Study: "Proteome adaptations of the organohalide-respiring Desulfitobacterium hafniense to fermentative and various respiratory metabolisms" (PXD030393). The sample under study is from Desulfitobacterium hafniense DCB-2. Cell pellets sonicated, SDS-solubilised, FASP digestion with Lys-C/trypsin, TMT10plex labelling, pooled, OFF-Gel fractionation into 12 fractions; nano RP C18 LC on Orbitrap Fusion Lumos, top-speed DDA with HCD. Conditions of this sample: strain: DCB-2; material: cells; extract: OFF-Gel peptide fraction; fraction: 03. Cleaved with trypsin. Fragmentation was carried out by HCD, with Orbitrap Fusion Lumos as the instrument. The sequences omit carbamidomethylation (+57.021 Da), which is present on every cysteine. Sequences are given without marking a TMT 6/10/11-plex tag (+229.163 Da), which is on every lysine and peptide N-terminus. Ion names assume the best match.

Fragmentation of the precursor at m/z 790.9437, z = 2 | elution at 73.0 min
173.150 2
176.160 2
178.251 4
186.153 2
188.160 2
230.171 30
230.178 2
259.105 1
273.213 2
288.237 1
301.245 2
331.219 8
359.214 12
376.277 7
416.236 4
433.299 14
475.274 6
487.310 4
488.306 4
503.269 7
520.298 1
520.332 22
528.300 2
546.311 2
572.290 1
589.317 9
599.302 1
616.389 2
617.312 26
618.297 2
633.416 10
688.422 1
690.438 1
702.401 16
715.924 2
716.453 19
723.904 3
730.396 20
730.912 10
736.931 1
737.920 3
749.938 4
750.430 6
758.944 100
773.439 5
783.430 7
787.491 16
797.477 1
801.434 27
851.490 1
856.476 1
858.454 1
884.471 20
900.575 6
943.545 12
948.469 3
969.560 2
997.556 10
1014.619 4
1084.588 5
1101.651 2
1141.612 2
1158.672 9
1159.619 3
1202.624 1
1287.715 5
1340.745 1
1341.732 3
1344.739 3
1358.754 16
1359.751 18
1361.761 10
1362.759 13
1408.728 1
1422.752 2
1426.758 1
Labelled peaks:
ion	m/z
y1	376.277
y2	433.299
y3	520.332
y4	633.416
y6	851.490
b1	359.214
b2	416.236
b3	503.269
b4	617.312
b5	730.396
b6	801.434
b7	948.469
y4-NH3	616.389
y5-CH4SO	716.453
y6-CH4SO	787.491
y7-CH4SO	900.575
y8-CH4SO	1014.619
y9-CH4SO	1101.651
y10-CH4SO	1158.672
b4-H2O	599.302
b6-H2O	783.430
b7-CH4SO	884.471
b8-CH4SO	997.556
b9-CH4SO	1084.588
b10-CH4SO	1141.612
a1	331.219
a3	475.274
a4	589.317
a5	702.401
a6	773.439
precursor-CH4SO^2+	758.944
int(GSN)	259.105
cleaved tag	230.171
Match: EGSNLAM[+15.9949]ISGK
Conf.: almost certain
Lower-ranked matches: -
PTMs: oxidation on M7; Precursor mass error: +5.3 ppm; Explained intensity: 73%; Bonds covered: 10 of 10; Precursor neutral mass: 1579.873 Da; Order taken from the database: none